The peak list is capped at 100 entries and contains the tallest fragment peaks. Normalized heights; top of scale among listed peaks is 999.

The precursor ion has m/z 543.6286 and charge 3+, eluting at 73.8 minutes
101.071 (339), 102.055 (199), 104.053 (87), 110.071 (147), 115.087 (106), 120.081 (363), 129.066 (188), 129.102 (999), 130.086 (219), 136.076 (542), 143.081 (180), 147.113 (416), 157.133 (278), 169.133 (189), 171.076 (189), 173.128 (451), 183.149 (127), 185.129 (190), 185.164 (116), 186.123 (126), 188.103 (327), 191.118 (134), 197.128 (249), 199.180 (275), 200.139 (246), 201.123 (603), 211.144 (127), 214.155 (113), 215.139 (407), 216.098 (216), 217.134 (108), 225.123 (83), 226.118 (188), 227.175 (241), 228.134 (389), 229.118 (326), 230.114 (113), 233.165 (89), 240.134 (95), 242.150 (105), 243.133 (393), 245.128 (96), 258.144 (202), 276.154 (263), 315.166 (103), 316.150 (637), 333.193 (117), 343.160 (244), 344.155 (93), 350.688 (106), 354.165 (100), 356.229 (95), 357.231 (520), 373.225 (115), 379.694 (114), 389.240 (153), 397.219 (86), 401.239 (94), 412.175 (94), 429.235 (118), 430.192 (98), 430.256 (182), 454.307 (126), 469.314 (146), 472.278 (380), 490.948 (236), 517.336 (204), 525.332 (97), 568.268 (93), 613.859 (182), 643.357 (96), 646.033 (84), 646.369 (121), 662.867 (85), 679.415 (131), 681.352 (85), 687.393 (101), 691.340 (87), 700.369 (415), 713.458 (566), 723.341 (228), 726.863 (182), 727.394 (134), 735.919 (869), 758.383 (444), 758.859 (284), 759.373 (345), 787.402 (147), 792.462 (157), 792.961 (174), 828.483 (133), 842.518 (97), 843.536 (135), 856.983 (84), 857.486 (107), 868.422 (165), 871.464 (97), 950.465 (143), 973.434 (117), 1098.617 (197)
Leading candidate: LLVQPQYSPMPVEK, 99%
Mods: none | Precursor error: -0.2 ppm | Intensity explained: 24% | Bond coverage: 8 of 13 | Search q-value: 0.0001 | Protein match: ATP synthase subunit alpha (atpA, A0A6N2U709) | Species: Bacteroides intestinalis | Observed mass: 1627.864 Da
Labelled peaks:
- immonium Q, 101.071
- immonium E, 102.055
- immonium M, 104.053
- y(1)-H2O, 129.102
- y(1)-NH3, 130.086
- immonium Y, 136.076
- y(1), 147.113
- a(2), 199.180
- b(2), 227.175
- y(2)-H2O, 258.144
- y(2), 276.154
- y(6) 2+, 350.688
- b(4), 454.307
- y(4), 472.278
- b(6), 679.415
- y(6), 700.369
- y(7), 787.402
- y(8), 950.465
Further peaks fit a co-eluting peptide: NTQLEIPFKGNVDPVKLEK, charge 4, m/z 543.05; its peaks: b(2) 216.098, b(3) 344.155, y(3) 389.240, y(4) 517.336, y(6) 713.458, y(7) 828.483, y(10) 1098.617

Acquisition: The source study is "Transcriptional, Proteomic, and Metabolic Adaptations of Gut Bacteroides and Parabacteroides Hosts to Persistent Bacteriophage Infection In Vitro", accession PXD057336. Peptides were produced with trypsin as the protease. The spectra come from Orbitrap Exploris 480, and fragmentation was by HCD.